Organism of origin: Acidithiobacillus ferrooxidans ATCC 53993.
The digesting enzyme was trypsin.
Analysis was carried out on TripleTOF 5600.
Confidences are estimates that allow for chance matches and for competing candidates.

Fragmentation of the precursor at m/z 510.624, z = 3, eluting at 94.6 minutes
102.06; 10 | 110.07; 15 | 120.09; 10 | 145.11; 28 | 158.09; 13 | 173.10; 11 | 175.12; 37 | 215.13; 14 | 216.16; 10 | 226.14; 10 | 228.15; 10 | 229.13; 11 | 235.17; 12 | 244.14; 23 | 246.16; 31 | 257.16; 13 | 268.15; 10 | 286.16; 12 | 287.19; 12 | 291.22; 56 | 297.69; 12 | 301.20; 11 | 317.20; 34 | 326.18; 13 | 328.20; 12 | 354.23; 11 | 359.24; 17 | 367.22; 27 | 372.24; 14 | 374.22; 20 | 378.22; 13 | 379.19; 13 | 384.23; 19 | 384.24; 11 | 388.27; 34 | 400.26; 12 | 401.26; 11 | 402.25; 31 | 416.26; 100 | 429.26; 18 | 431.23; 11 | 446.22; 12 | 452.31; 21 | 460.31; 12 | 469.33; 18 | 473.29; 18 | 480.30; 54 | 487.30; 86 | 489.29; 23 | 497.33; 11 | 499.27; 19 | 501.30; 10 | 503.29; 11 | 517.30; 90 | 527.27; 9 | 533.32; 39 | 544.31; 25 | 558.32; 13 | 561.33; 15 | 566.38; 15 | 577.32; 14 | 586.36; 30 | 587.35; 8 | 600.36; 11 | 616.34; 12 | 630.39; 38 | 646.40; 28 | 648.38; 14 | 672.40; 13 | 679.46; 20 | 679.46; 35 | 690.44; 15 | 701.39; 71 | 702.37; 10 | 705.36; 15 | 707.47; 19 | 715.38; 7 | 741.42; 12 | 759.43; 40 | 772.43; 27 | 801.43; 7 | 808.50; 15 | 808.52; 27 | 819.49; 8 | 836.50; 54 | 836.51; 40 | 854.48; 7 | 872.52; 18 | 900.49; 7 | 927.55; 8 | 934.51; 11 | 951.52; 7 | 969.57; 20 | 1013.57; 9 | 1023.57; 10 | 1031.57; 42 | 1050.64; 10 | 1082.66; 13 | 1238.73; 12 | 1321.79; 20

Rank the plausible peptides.
(+144.10)-M(+15.99)RLPLEITAAVR [fairly confident]

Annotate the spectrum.
y1-NH3 158.09 | y1 175.12 | y2-NH3 257.16 | y3-NH3 328.20 | b2-CH4SO 384.24 | y4 416.26 | b2-NH3 431.23 | y5 517.30 | y10-NH3²⁺ 533.32 | b3-NH3 544.31 | b3 561.33 | y6 630.39 | y7-H2O 741.42 | y7 759.43 | b6-CH4SO 836.51 | y8 872.52 | b6 900.49 | y9 969.57 | b7 1013.57 | b8-CH4SO 1050.64 | y10 1082.66 | b10-H2O 1238.73

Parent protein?
NADH:flavin oxidoreductase/NADH oxidase (DN052_14770, A0A2W1KKF6), residues 208 to 219 (shared; other genes: 1).

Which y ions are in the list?
y1, y4, y5, y6, y7, y8, y9 and y10.